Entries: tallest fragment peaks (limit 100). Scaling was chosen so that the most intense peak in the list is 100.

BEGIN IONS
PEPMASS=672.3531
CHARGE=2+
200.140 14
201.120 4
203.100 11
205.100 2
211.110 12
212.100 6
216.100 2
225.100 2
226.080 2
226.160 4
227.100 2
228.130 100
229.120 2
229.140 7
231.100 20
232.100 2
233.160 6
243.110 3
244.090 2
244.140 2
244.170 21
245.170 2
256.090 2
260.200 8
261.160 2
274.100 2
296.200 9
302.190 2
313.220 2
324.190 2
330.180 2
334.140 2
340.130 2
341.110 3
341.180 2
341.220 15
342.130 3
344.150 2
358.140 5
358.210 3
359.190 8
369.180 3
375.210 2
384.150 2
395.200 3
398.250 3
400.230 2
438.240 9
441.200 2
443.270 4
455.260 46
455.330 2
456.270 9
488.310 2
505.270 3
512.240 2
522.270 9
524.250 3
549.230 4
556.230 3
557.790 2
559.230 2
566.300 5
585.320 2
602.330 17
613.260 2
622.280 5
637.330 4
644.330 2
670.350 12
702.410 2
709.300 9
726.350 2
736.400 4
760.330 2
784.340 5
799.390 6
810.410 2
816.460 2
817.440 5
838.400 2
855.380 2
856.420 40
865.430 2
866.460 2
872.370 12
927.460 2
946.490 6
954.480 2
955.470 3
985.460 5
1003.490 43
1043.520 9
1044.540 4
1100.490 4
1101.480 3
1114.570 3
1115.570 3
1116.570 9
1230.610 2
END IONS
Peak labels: 228.13: b2; 455.26: y4; 1003.49: y9; 856.42: y8; 244.17: y2; 341.22: b3; 200.14: a2; 211.11: b2-NH3; 670.35: y6; 1116.57: y10; 438.24: y4-NH3; 799.39: y7; 985.46: y9-H2O; 566.30: y5-NH3; 358.21: y3; 216.10: int(SQ); 261.16: int(IF); 334.14: int(FGE); 313.22: a3; 1230.61: y11; 838.40: y8-H2O; 324.19: b3-NH3; 341.18: y3-NH3
Putative peptide: LNIFGESQPNPK - near certain
Formula: C60H94N16O19
Organism: Rattus norvegicus
Measured neutral mass: 1342.692 Da
Specificity: one end was not made by the enzyme

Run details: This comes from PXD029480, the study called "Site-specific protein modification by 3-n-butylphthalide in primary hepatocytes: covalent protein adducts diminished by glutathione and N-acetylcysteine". Sample from Rattus norvegicus. Digest: trypsin. Which instrument? Q Exactive HF-X.